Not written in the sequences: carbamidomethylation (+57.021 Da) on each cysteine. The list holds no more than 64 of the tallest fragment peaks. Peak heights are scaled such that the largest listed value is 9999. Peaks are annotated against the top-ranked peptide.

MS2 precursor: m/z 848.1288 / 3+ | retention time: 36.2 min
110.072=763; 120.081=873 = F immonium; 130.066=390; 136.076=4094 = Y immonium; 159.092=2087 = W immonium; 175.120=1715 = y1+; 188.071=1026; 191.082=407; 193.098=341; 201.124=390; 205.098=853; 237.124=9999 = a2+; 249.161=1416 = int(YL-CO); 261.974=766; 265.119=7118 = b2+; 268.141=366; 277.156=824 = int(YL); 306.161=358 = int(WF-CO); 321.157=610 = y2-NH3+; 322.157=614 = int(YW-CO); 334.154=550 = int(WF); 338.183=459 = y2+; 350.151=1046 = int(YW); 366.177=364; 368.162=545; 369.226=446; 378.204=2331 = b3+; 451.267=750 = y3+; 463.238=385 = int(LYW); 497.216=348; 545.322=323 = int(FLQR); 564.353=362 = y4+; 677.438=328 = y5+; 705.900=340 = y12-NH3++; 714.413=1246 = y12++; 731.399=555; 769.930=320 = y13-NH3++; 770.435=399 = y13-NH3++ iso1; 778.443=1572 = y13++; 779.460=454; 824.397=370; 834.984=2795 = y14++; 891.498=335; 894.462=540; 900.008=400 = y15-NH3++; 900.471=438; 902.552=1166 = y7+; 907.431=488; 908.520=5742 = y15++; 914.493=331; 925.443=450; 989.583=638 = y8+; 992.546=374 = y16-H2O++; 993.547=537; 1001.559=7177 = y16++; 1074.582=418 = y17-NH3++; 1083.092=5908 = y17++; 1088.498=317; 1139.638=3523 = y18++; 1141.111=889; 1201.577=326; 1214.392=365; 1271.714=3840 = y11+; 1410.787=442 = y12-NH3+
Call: TYLYWFLQRPGQSPQLLIYR (99%)
Formula: C123H180N30O29
Precursor mass error: +4.4 ppm
Backbone bonds with an ion: 15 of 19
Precursor neutral mass: 2541.365 Da
Specificity: one end was not made by the enzyme
Residues whose order the peaks leave open: T1-Y2, P10-Q12, P14-Q15

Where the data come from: enzyme=trypsin. Run on Orbitrap Fusion Lumos, fragmented with HCD.